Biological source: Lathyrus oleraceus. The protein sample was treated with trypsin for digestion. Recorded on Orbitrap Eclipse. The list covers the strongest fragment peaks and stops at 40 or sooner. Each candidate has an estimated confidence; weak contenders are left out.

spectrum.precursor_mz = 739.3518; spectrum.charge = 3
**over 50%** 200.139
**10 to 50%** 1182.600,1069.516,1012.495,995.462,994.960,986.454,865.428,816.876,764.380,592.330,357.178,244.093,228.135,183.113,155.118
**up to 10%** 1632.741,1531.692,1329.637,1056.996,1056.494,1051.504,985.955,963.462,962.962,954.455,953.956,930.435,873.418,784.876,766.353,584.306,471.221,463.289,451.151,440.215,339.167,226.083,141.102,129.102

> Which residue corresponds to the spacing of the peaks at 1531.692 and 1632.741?
The interval measures 101.049 and matches threonine (T), residue mass 101.048.

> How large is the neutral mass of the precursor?
Subtract 1.00728 from the m/z and multiply the result by 3: 2215.034 Da.

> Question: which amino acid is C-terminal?
K (lysine).

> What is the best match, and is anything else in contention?
NIENITSDM[+15.9949]LGFTGDESTKK
Certainty: confident

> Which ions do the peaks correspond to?
129.102: y1-H2O, 200.139: a2, 226.083: internal EN-H2O, 228.135: b2, 244.093: internal EN, 339.167: b3-H2O, 357.178: b3, 451.151: internal TSDM[+15.9949], 463.289: y4, 471.221: b4, 584.306: b5, 592.330: y5, 764.380: y7, 766.353: y14^2+, 784.876: y15-CH4SO^2+, 816.876: y15^2+, 865.428: y8, 873.418: y16^2+, 930.435: y17^2+, 962.962: y18-CH4SO^2+, 963.462: y18-CH4SO^2+ iso1, 985.955: y18-H2O^2+, 986.454: y18-NH3^2+, 994.960: y18^2+, 995.462: y9-NH3, 1012.495: y9, 1051.504: y19^2+, 1069.516: y10, 1182.600: y11, 1329.637: y12, 1531.692: y14, 1632.741: y15

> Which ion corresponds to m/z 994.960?
At m/z 994.960 the ion is y18^2+, which denotes the last 18 residues (ENITSDMLGFTGDESTKK), charge 2+.